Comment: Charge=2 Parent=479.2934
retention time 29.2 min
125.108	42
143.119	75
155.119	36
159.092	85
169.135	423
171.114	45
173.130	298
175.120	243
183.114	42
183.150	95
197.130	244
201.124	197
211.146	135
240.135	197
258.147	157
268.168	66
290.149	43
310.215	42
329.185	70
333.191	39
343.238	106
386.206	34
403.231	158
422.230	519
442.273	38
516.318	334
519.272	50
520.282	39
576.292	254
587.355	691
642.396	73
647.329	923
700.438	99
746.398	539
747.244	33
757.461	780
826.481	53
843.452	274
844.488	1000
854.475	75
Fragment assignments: 175.12: y(1), 290.15: y(2), 403.23: y(3), 516.32: y(4), 587.36: y(5), 700.44: y(6), 757.46: y(7), 844.49: y(8), 201.12: b(2), 258.15: b(3), 442.27: b(5), 386.21: y(3)-NH3, 826.48: y(8)-H2O, 183.11: b(2)-H2O, 240.14: b(3)-H2O, 173.13: a(2), 143.12: internal GL-CO, 171.11: internal GL, 329.19: internal SGLA
Ranking:
  LSGLALLDR (prob. 99%)
Modifications: none | Calculated monoisotopic mass: 956.5655 Da | Share of listed intensity explained: 53% | Measured neutral mass: 956.572 Da | Order not fixed by the main ion series: none

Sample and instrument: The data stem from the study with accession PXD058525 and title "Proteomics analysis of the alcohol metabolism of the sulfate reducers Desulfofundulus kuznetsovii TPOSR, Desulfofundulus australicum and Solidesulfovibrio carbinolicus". Conditions of this sample: material: cells; genotype: wild type; treatment: electron donor: ethanol; dose: 20 mM; medium: sulfate basal medium with cobalt and vitamin B12; time: mid-exponential phase. Proteins were digested with trypsin. Acquisition: HCD on Orbitrap Exploris 480.